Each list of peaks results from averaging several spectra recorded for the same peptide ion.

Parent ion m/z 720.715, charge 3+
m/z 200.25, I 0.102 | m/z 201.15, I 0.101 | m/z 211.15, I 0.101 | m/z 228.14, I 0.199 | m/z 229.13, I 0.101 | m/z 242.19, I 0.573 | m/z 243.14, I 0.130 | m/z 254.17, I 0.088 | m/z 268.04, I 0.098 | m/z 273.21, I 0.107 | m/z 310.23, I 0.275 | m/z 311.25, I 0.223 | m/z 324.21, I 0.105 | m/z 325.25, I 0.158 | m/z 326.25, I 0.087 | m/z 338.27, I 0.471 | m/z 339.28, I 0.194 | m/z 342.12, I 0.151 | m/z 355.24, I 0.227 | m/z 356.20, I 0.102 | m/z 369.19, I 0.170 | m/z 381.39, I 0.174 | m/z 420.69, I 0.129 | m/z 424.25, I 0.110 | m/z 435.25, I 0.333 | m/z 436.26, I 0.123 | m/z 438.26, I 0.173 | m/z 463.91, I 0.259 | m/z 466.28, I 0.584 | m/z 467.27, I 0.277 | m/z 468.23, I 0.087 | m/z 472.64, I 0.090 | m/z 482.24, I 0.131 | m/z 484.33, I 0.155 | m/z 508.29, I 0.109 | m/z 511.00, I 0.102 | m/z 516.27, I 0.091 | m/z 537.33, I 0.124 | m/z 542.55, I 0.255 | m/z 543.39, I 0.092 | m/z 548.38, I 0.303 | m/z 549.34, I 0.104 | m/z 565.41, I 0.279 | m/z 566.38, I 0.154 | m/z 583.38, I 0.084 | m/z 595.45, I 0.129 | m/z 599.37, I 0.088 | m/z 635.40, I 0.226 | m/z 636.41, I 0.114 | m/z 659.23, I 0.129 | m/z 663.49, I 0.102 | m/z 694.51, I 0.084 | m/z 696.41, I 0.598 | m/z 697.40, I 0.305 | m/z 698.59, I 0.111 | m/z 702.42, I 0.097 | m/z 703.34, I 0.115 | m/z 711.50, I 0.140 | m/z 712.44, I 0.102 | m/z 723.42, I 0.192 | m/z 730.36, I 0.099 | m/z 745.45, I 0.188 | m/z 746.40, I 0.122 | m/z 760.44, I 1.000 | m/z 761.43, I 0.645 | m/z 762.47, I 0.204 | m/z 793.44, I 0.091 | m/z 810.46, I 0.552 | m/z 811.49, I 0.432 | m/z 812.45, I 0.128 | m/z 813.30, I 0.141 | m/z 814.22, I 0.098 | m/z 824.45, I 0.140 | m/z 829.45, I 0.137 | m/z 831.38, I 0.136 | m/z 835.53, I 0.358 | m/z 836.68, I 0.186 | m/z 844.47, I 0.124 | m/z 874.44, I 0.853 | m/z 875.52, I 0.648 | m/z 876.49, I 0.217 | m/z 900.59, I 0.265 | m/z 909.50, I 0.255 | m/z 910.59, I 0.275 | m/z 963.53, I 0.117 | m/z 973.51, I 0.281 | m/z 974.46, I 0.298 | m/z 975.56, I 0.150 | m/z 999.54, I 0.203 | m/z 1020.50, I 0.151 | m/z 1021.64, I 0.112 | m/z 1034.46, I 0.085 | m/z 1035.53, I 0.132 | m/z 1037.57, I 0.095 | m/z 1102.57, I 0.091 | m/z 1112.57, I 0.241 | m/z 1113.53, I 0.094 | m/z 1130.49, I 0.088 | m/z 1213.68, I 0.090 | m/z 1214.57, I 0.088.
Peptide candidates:
- LPGVDITQN[Deamidated]GGSGQLSSIFIR	strong
Chemical formula: C94H154N26O32; Monoisotopic mass: 2159.1222 Da; Cleavages seen: 12 of 20; From protein: Vitamin B12 transporter BtuB (btuB, P06129); Protein positions: 69-89; Protein's organism: Escherichia coli; Order not fixed by the main ion series: L1-P2, V4-D5, N9-S12, L15-S16, F19-R21
Peak annotations: y3 = 435.25; y4 = 548.38; y5 = 635.40; y7 = 835.53; y8 = 963.53; y9 = 1020.50; b2 = 211.15; b3 = 268.04; b5 = 482.24; b6 = 595.45; b7 = 696.41; b8 = 824.45; b13 2+ = 599.37; b14 2+ = 663.49; y3 M+1 = 436.26; y4 M+1 = 549.34; y5 M+1 = 636.41; b7 M+1 = 697.40; y7 M+1 = 836.68; y9 M+1 = 1021.64

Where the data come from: Derived from Escherichia coli. MS/MS fragmentation: HCD. Fragment masses are of low resolution, good to about 0.5 m/z.